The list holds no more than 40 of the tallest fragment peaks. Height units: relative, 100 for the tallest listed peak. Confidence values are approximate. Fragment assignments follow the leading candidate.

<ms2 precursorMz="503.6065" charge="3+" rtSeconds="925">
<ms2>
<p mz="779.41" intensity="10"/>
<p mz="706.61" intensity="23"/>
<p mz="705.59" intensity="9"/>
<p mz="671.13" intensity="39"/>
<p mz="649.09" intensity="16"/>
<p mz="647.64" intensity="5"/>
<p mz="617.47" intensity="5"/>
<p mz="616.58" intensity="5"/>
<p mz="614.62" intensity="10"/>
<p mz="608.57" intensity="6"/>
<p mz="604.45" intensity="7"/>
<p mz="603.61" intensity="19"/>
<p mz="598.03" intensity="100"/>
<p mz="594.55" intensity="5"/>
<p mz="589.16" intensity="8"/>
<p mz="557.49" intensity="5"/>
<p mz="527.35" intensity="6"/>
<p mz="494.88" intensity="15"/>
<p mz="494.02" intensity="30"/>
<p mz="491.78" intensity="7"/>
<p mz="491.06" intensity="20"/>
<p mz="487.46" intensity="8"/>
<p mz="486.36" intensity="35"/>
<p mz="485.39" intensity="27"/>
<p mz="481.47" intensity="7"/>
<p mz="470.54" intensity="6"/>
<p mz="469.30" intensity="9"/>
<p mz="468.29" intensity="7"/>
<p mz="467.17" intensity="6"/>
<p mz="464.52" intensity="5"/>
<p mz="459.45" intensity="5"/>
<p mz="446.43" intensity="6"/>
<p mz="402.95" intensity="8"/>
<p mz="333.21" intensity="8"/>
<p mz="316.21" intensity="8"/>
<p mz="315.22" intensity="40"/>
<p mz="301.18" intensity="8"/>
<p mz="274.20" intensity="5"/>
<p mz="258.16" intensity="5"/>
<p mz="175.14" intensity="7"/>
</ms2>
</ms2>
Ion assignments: [(315.22, "y3"), (527.35, "y5"), (485.39, "y9++"), (557.49, "y11++"), (614.62, "y12++"), (671.13, "y13++"), (706.61, "y14++"), (491.78, "b10++"), (598.03, "b12++")]
Best match: PALNSGVSQKPDPAK
Certainty: 99%
Mods: none
Error: -1.2 ppm
Bonds covered: 7 of 14
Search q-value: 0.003
Protein's organism: Homo sapiens
Observed mass: 1507.798 Da
Residues whose order the peaks leave open: S5-G6, V7-K10, P11-D12, P13-K15

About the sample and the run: Sampled organism(s): Homo sapiens. Sample conditions: strain: HEK293T; material: cells; treatment: bait: MALAT1-targeting guide RNA; method: CARPID proximity labelling, LC-MS/MS. The proteins underwent trypsin digestion. Expect fragment mass errors of up to 0.5 m/z.